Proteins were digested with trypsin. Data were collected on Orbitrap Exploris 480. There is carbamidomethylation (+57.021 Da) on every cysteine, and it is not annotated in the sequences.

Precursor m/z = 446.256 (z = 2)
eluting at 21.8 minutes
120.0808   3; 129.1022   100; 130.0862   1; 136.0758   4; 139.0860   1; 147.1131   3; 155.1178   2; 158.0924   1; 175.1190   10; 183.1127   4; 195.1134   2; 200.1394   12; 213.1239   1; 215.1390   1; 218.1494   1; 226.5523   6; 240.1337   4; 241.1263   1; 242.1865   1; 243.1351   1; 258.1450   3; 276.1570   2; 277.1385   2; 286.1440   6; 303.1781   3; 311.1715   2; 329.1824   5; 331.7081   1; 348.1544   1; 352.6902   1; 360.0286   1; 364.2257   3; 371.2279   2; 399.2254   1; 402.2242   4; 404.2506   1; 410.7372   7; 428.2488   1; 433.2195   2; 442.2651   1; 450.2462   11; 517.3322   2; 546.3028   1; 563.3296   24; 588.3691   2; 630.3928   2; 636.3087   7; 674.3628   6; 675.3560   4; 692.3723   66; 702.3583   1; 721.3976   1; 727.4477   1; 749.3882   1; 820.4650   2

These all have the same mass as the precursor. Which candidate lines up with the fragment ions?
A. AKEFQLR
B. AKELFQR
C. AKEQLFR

AKELFQR, choice B.

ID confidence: 99%
Ions assigned: 692.3723 (y(5)) | 563.3296 (y(4)) | 200.1394 (b(2)) | 450.2462 (y(3)) | 175.1190 (y(1)) | 410.7372 (y(6)^2) | 674.3628 (y(5)-H2O) | 329.1824 (b(3)) | 402.2242 (y(6)-NH3^2) | 183.1127 (b(2)-NH3) | 240.1337 (int KE-H2O) | 303.1781 (y(2)) | 120.0808 (imm(F)) | 258.1450 (int KE) | 433.2195 (y(3)-NH3) | 820.4650 (y(6)) | 311.1715 (b(3)-H2O) | 371.2279 (int KEL) | 158.0924 (y(1)-NH3) | 213.1239 (b(4)-NH3^2) | 215.1390 (int EL-CO) | 442.2651 (b(4)) | 546.3028 (y(4)-NH3) | 243.1351 (int EL)